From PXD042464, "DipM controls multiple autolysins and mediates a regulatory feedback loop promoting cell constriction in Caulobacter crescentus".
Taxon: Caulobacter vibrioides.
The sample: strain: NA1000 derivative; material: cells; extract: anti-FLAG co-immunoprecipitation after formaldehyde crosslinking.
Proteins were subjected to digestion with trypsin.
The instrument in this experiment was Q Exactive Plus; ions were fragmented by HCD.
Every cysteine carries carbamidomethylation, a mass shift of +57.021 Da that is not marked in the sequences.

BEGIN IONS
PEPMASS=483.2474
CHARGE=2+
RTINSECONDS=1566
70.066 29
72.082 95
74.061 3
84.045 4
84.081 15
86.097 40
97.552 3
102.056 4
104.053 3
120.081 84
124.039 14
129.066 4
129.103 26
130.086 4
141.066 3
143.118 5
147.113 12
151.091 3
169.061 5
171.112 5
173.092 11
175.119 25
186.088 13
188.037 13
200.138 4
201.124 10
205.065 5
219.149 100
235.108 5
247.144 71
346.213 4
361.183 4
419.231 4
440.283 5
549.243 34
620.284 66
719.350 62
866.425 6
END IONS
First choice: VFVAGMGER
Probability correct: 0.99
Other possibilities: -
Modified residues: none | Formula: C42H68N12O12S | Precursor error: +0.2 ppm | Bonds covered: 6 of 8 | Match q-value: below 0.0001 | Protein match: Outer membrane protein (CCNA_00201, A0A0H3C5D4) | Position in protein: 192-200
Peak labels:
219.15 a2+
72.08 V immonium
120.08 F immonium
247.14 b2+
620.28 y6+
719.35 y7+
549.24 y5+
175.12 y1+
866.43 y8+
143.12 int VA-CO
171.11 int VA
84.05 E-H2O immonium
346.21 b3+
361.18 y3+
102.06 E immonium
129.07 int AG
104.05 M immonium